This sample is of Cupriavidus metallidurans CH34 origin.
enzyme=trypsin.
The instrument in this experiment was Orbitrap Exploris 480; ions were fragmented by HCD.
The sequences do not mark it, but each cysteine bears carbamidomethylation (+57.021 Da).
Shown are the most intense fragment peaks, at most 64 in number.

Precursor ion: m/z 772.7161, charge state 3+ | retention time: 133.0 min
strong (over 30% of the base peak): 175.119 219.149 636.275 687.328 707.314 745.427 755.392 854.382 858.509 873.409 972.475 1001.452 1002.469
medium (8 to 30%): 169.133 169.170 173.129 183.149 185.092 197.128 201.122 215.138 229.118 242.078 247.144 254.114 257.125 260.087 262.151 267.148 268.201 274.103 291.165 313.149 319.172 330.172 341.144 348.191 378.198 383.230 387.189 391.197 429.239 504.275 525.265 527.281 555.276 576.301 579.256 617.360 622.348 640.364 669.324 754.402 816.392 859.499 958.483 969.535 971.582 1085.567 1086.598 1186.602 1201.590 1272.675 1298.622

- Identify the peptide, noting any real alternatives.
  FVTVEVQQSPSIFFAGMEGSR
Estimated confidence: 99%

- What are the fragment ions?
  [(175.119, "y1"), (219.149, "a2"), (247.144, "b2"), (262.151, "y2"), (274.103, "internal EGS"), (313.149, "internal QSP"), (319.172, "y3"), (348.191, "b3"), (576.301, "b5"), (579.256, "y5"), (636.275, "y6"), (707.314, "y7"), (854.382, "y8"), (1001.452, "y9"), (1298.622, "y12")]
Probably mixed in: GDSVTLVGFGSFSSGK/2 at m/z 772.88, with b3 260.087, y3 291.165, y4 378.198, y5 525.265, y7 669.324, y8 816.392, y9 873.409, y10 972.475, y11 1085.567, y12 1186.602